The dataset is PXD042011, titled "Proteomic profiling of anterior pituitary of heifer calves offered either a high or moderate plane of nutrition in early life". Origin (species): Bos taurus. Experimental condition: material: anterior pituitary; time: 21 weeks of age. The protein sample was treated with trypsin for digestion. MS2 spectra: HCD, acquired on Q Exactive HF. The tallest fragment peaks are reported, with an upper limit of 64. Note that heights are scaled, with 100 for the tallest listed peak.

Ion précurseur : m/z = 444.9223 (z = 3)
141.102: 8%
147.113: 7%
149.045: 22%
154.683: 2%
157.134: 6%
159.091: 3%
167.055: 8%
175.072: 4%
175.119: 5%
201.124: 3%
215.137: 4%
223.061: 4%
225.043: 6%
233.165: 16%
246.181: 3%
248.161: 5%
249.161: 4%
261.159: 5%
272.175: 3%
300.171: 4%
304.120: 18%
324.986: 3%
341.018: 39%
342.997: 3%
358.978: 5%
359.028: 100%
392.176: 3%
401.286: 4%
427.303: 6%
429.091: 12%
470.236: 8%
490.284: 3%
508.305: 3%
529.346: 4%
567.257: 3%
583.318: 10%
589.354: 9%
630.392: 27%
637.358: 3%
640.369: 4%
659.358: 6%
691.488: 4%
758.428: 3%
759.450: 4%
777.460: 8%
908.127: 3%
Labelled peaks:
- 147.11: y1
- 246.18: y2
- 470.24: b4
- 508.31: y4
- 583.32: b5
- 637.36: y5
Proposed sequence: SRPELLEYVVK - 0.90
Modified residues: none; Elemental formula: C61H101N15O18; Monoisotopic mass: 1331.7449 Da; Precursor error: +0.1 ppm; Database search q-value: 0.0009; Taxon: Bos taurus